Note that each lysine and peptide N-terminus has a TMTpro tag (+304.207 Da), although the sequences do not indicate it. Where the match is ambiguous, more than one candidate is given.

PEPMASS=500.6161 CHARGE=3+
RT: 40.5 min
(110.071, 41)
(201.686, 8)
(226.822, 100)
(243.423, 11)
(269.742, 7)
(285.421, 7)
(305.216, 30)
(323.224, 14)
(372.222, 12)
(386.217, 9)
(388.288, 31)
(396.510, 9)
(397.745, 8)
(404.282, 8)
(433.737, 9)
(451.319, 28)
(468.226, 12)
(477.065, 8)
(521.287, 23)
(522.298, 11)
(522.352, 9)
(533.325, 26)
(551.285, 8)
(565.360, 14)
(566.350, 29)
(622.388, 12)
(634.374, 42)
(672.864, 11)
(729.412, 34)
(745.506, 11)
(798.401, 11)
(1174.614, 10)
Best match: VQ(deam)THYDK
Confidence in the match: very high
Mods: deamidation on Q2; Chemical formula: C55[13C]14H108N12[15N]4O20; Protein match: Large ribosomal subunit protein uL24 (rplX, Q6MPB7); Protein's organism: Bdellovibrio bacteriovorus; Measured neutral mass: 1498.826 Da; Residues the ladder does not order: none
Assignments: 110.07 -> imm. H; 305.22 -> tag ion; 386.22 -> b4++; 404.28 -> b1; 433.74 -> y4++; 451.32 -> y1; 533.33 -> b2; 566.35 -> y2; 634.37 -> b3; 729.41 -> y3

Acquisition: Protease: trypsin. Instrument used: Orbitrap Fusion Lumos.